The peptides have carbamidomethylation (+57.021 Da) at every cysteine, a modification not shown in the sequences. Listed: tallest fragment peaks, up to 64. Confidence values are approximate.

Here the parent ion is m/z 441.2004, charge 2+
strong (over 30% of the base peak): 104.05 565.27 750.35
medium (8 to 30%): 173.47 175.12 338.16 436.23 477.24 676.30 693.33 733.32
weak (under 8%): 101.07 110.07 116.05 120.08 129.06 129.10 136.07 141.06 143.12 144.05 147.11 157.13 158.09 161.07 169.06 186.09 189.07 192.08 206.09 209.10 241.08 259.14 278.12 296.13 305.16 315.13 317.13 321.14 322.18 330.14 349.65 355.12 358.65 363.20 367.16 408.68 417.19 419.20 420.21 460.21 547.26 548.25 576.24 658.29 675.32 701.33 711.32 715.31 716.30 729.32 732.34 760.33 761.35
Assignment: MGQENFR
Chance of being right: 0.99
Molecular formula: C36H56N12O12S
Calculated mass: 880.3861 Da
Precursor mass error: +0.1 ppm
Species: Labeo rohita
Neutral mass: 880.386 Da
Order not shown by the fragments: none
Peak assignments: immonium Q = 101.07, immonium M = 104.05, immonium F = 120.08, y1-NH3 = 158.09, a2 = 161.07, y1 = 175.12, int GQ = 186.09, b2 = 189.07, y2-NH3 = 305.16, int GQE = 315.13, b3 = 317.13, y2 = 322.18, y5-H2O++ = 338.16, y6-NH3++ = 367.16, y3-NH3 = 419.20, y3 = 436.23, y4-H2O = 547.26, y4-NH3 = 548.25, y4 = 565.27, y5-H2O = 675.32, y5-NH3 = 676.30, y5 = 693.33, y6-H2O = 732.34, y6-NH3 = 733.32, y6 = 750.35
Likely interfering peptide: AHSVYGGGLGGSTR [z=3] - b2 = 209.10, b3 = 296.13, y3 = 363.20, y4 = 420.21, y5 = 477.24, b8 = 729.32

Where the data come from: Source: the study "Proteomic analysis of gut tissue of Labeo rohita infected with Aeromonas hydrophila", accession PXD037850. Biological source: Labeo rohita. Sample conditions: material: intestine tissue; treatment: vehicle (PBS injection); time: 48 hours post infection. Peptides were produced with trypsin as the protease. MS instrument: Orbitrap Fusion | fragmentation: HCD.